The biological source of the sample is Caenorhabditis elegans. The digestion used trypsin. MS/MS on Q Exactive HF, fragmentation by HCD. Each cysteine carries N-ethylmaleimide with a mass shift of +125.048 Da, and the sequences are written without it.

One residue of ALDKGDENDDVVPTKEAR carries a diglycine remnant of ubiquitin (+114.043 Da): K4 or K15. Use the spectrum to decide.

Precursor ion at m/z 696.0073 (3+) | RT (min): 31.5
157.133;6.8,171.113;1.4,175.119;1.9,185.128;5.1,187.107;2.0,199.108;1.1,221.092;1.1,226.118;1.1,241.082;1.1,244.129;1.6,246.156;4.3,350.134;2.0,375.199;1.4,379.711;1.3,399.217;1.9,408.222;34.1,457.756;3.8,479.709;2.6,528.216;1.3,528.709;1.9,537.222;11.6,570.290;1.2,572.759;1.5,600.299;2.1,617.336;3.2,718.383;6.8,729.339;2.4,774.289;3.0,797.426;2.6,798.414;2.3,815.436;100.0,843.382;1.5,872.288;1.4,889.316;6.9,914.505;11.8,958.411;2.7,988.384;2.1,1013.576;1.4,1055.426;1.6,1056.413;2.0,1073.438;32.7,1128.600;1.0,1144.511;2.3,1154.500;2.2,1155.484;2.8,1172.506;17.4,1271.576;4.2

Evidence: y6++ at 408.222, y6 at 815.436 and b10 at 1073.438. Fits K15. Does not fit K4. K15 carries the modification: ALDKGDENDDVVPTK(+114.04)EAR.

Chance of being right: 0.99
Explained peaks: 157.133 = a2; 171.113 = int. PT-CO; 175.119 = y1; 185.128 = b2; 199.108 = int. PT; 244.129 = int. DK; 246.156 = y2; 375.199 = y3; 399.217 = y6-H2O++; 408.222 = y6++; 457.756 = y7++; 479.709 = b9++; 528.216 = b10-H2O++; 528.709 = b10-NH3++; 537.222 = b10++; 570.290 = int. PTK(+114.04)E; 600.299 = b6; 617.336 = y4; 718.383 = y5; 729.339 = b7; 797.426 = y6-H2O; 798.414 = y6-NH3; 815.436 = y6; 843.382 = b8; 914.505 = y7; 958.411 = b9; 1013.576 = y8; 1055.426 = b10-H2O; 1056.413 = b10-NH3; 1073.438 = b10; 1128.600 = y9; 1144.511 = a11; 1154.500 = b11-H2O; 1155.484 = b11-NH3; 1172.506 = b11; 1271.576 = b12